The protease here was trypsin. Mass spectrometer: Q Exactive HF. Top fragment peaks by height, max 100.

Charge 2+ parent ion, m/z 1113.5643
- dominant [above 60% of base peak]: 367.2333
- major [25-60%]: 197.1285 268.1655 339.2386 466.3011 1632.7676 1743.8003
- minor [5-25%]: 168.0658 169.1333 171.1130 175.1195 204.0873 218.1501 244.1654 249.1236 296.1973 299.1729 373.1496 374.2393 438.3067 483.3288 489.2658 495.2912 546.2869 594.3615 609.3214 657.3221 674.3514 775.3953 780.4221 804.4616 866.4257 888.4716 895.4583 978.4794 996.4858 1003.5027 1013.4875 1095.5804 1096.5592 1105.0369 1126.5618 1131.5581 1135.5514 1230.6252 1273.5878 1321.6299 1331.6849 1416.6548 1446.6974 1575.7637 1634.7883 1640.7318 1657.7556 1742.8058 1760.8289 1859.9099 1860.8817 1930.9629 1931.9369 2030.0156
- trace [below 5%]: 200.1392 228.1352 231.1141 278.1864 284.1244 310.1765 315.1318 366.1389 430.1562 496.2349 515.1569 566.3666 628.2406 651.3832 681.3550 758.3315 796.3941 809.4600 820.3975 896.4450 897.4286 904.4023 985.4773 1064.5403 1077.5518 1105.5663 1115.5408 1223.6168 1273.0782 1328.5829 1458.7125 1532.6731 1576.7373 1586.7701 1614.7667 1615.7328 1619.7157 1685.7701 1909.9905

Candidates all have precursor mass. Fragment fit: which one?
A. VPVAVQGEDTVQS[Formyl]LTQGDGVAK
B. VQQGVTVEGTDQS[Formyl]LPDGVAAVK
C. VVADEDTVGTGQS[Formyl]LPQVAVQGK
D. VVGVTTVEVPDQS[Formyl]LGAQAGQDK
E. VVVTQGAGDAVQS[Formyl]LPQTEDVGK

Candidate A: VPVAVQGEDTVQS[Formyl]LTQGDGVAK.

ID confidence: good, 90%
Fragment ions: 218.1501 (y2); 374.2393 (y4); 489.2658 (y5); 546.2869 (y6); 674.3514 (y7); 775.3953 (y8); 888.4716 (y9); 1003.5027 (y10); 1131.5581 (y11); 1230.6252 (y12); 1331.6849 (y13); 1446.6974 (y14); 1575.7637 (y15); 1632.7676 (y16); 1760.8289 (y17); 1859.9099 (y18); 1930.9629 (y19); 2030.0156 (y20); 197.1285 (b2); 296.1973 (b3); 367.2333 (b4); 466.3011 (b5); 594.3615 (b6); 651.3832 (b7); 780.4221 (b8); 895.4583 (b9); 996.4858 (b10); 1095.5804 (b11); 1223.6168 (b12); 200.1392 (y2-H2O); 657.3221 (y7-NH3); 985.4773 (y10-H2O); 1614.7667 (y16-H2O); 1615.7328 (y16-NH3); 1742.8058 (y17-H2O); 1743.8003 (y17-NH3); 278.1864 (b3-H2O); 978.4794 (b10-H2O); 1077.5518 (b11-H2O); 1321.6299 (b13-NH3); 169.1333 (a2); 339.2386 (a4); 438.3067 (a5); 566.3666 (a6); 1105.0369 (precursor-NH3²⁺); 171.1130 (internal-VA); 228.1352 (internal-VQ); 268.1655 (internal-PVA); 299.1729 (internal-AVQ); 315.1318 (internal-QGE); 430.1562 (internal-QGED); 495.2912 (internal-PVAVQ)